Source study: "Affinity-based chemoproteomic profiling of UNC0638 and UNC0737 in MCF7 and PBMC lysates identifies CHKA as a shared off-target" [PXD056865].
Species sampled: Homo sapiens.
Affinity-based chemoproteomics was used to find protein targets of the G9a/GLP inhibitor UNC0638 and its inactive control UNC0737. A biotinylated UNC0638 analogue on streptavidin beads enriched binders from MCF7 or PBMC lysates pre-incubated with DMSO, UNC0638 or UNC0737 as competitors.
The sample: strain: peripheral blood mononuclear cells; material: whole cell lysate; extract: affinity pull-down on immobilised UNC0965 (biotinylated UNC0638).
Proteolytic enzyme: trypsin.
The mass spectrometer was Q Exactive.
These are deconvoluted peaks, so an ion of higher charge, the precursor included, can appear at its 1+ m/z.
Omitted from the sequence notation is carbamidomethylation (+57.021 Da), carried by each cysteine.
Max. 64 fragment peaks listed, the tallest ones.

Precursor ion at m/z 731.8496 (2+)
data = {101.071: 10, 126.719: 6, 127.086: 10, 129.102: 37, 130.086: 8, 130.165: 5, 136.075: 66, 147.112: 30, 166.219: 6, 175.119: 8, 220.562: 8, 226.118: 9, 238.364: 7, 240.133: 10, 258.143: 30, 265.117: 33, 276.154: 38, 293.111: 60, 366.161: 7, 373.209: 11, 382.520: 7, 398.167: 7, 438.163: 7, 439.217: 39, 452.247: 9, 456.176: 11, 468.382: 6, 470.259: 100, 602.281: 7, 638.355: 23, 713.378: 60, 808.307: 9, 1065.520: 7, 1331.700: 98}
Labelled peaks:
- 470.259: y4
- 439.217: y8-NH3++
- 276.154: y2
- 129.102: y1-H2O
- 147.112: y1
- 258.143: y2-H2O
- 638.355: y6
- 373.209: y3
- 101.071: Imm-Q
- 127.086: a2
- 226.118: internal-PQ
- 808.307: b8-NH3
- 452.247: y4-H2O
- 130.086: y1-NH3
- 438.163: b5-NH3
- 1065.520: y10
- 398.167: b4
Putative peptide: GPQDGNQQPAPPEK (90%)
Molecular formula: C61H95N19O23 | Calculated mass: 1461.6848 Da | Precursor mass error: -0.1 ppm | Source protein: Pleckstrin homology domain-containing family O member 1 (PLEKHO1, Q53GL0) | Neutral mass: 1461.685 Da | Order not fixed by the main ion series: G1-D4, G5-Q8, P9-A10